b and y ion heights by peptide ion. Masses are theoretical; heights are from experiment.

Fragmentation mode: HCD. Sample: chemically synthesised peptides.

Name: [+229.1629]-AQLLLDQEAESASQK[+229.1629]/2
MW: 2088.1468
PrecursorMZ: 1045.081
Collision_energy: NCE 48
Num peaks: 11
301.207 65 b1
376.276 15 y1
429.266 100 b2
504.334 4 y2
542.350 35 b3
591.366 5 y3
655.434 14 b4
662.403 2 y4
749.435 2 y5
768.518 3 b5
883.545 7 b6

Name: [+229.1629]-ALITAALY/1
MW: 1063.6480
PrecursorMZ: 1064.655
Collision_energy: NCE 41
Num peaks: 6
301.207 99 b1
414.291 100 b2
527.375 43 b3
628.423 37 b4
699.460 17 b5
770.497 5 b6

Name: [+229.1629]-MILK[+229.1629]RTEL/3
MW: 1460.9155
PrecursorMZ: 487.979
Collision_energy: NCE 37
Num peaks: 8
132.102 19 y1
361.211 45 b1
438.279 10 y5²⁺
472.822 100 b4²⁺
474.295 72 b2
494.821 22 y6²⁺
518.293 6 y4
551.363 28 y7²⁺

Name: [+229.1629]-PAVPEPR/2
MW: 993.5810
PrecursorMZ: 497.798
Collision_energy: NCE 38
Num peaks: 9
175.119 34 y1
272.172 100 y2
327.223 2 b1
398.260 70 b2
497.328 72 b3
594.381 3 b4
597.336 3 y5
668.373 5 y6
723.424 53 b5

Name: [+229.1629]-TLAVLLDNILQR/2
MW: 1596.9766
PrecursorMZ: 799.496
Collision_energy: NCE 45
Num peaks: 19
175.119 63 y1
303.178 13 y2
331.218 71 b1
416.262 8 y3
444.302 56 b2
515.339 100 b3
529.346 8 y4
614.407 87 b4
643.389 66 y5
727.492 48 b5
758.416 6 y6
840.576 5 b6
871.500 5 y7
955.603 21 b7
984.584 8 y8
1069.646 7 b8
1083.652 4 y9
1154.689 5 y10
1267.773 3 y11

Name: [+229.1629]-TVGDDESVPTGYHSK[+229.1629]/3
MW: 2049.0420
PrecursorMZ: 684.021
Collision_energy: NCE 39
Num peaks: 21
300.687 37 y3²⁺
331.218 15 b1
376.276 37 y1
382.219 7 y4²⁺
410.729 13 y5²⁺
430.286 18 b2
461.253 19 y6²⁺
463.308 100 y2
487.308 9 b3
509.780 44 y7²⁺
600.367 56 y3
602.335 41 b4
717.362 56 b5
763.430 9 y4
820.451 23 y5
846.404 47 b6
860.423 5 y14²⁺
921.499 12 y6
933.436 82 b7
1018.552 52 y7
1032.505 27 b8

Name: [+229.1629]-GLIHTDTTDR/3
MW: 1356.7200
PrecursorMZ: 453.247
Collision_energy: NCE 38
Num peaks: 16
175.119 46 y1
287.192 17 b1
290.146 3 y2
325.713 10 b4²⁺
376.237 5 b5²⁺
391.194 6 y3
400.276 100 b2
423.191 5 y7²⁺
433.750 7 b6²⁺
492.241 39 y4
513.360 88 b3
592.311 2 b9²⁺
607.268 23 y5
650.419 2 b4
708.316 31 y6
845.375 4 y7

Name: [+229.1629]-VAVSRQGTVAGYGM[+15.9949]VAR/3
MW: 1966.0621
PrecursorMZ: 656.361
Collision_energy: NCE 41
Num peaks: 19
175.119 74 y1
246.156 13 y2
329.239 29 b1
345.224 15 y3
371.742 23 b5²⁺
400.276 30 b2
435.772 6 b6²⁺
499.344 39 b3
514.806 9 b8²⁺
564.340 16 b9²⁺
586.376 23 b4
599.859 17 b10²⁺
628.370 60 b11²⁺
709.901 18 b12²⁺
738.412 100 b13²⁺
769.366 3 y7
811.930 5 b14²⁺
819.923 3 y16²⁺
1255.732 3 b11

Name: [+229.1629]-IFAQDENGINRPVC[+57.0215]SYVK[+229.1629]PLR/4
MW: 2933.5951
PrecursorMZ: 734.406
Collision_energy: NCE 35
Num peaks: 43
175.119 96 y1
248.176 56 y4³⁺
343.254 84 b1
371.760 4 y4²⁺
385.256 32 y3
421.295 8 y5²⁺
490.323 64 b2
535.315 8 y11³⁺
546.342 8 y7²⁺
561.360 72 b3
573.329 8 y12³⁺
626.358 20 y8²⁺
668.045 44 y15³⁺
689.418 44 b4
711.060 64 y16³⁺
724.418 88 y10²⁺
742.514 16 y4
744.394 24 b11²⁺
792.088 12 y18³⁺
804.445 100 b5
815.767 12 y19³⁺
841.582 8 y5
842.454 12 b13²⁺
850.789 32 b18³⁺
864.790 36 y20³⁺
920.835 32 b20³⁺
922.470 8 b14²⁺
933.488 36 b6
944.543 16 y14²⁺
965.986 8 b15²⁺
1001.565 28 y15²⁺
1004.645 8 y6
1047.531 20 b7
1066.086 16 y16²⁺
1097.052 8 b17²⁺
1104.552 32 b8
1123.599 32 y17²⁺
1187.629 16 y18²⁺
1217.636 8 b9
1223.147 28 y19²⁺
1251.708 12 y8
1296.681 36 y20²⁺
1447.829 20 y10

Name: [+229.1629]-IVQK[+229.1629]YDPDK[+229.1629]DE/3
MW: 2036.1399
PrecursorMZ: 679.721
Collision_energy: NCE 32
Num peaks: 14
343.254 6 b1
442.323 3 b2
464.323 3 b4²⁺
545.855 3 b5²⁺
570.381 1 b3
603.368 100 b6²⁺
620.345 10 y3
709.408 8 b8²⁺
734.390 1 y8²⁺
798.419 2 y9²⁺
832.425 35 y5
847.954 4 y10²⁺
947.452 1 y6
1205.729 1 b6

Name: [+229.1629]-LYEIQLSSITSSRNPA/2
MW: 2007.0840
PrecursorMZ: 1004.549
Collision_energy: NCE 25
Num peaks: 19
187.108 18 y2
343.254 63 b1
506.318 30 b2
635.360 52 b3
732.363 20 y7
748.444 34 b4
845.448 15 y8
854.478 44 b13²⁺
876.503 26 b5
911.499 100 b14²⁺
932.480 17 y9
960.025 34 b15²⁺
989.587 41 b6
1019.512 45 y10
1132.596 23 y11
1260.654 26 y12
1373.738 22 y13
1502.781 16 y14
1665.844 21 y15

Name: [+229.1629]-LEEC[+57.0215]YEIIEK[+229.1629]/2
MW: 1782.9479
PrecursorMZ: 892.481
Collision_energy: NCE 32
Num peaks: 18
343.254 58 b1
376.276 100 y1
472.297 63 b2
505.318 75 y2
601.339 49 b3
618.402 66 y3
731.486 42 y4
761.370 37 b4
860.529 27 y5
924.433 25 b5
1023.592 20 y6
1053.476 83 b6
1166.560 57 b7
1183.623 23 y7
1279.644 31 b8
1312.666 19 y8
1408.687 25 b9
1441.708 22 y9

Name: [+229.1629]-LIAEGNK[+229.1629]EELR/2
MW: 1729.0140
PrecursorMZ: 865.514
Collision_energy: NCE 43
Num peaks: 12
175.119 65 y1
288.203 40 y2
343.254 100 b1
417.246 14 y3
456.338 40 b2
527.375 20 b3
546.288 4 y4
656.418 12 b4
713.440 5 b5
827.482 5 b6
1074.610 11 y7
1274.690 6 y9

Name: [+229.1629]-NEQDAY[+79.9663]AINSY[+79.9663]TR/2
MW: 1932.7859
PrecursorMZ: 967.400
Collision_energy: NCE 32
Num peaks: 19
175.119 35 y1
276.167 17 y2
344.213 42 b1
473.256 48 b2
519.196 8 y3
601.314 27 b3
606.228 24 y4
716.341 100 b4
720.271 41 y5
787.378 18 b5
833.355 20 y6
904.392 26 y7
1030.408 22 b6
1101.445 22 b7
1147.422 9 y8
1214.529 24 b8
1218.459 50 y9
1328.572 12 b9
1333.486 13 y10